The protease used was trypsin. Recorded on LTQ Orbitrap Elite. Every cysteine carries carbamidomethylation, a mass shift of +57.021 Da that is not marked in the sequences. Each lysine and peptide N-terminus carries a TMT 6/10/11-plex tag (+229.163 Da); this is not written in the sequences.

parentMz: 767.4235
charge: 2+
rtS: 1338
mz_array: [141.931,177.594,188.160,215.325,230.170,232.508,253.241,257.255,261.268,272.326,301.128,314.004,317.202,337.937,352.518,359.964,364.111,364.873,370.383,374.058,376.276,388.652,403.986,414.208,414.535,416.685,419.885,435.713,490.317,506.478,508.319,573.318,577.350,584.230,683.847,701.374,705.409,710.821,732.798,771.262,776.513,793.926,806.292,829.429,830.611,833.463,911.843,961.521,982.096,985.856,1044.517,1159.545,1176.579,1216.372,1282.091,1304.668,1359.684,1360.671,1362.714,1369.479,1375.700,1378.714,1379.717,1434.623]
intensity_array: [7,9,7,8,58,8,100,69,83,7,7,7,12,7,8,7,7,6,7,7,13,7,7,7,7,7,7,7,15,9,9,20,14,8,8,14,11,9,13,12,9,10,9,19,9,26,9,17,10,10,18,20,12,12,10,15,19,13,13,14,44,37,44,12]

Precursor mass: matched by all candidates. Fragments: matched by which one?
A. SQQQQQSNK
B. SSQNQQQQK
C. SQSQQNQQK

SQQQQQSNK, candidate A.

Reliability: very high
Fragment matches: cleaved tag at 230.170 | b1 at 317.202 | y1 at 376.276 | y2 at 490.317 | b3 at 573.318 | y3 at 577.350 | b4 at 701.374 | y4 at 705.409 | b5 at 829.429 | y5 at 833.463 | y6 at 961.521 | b7 at 1044.517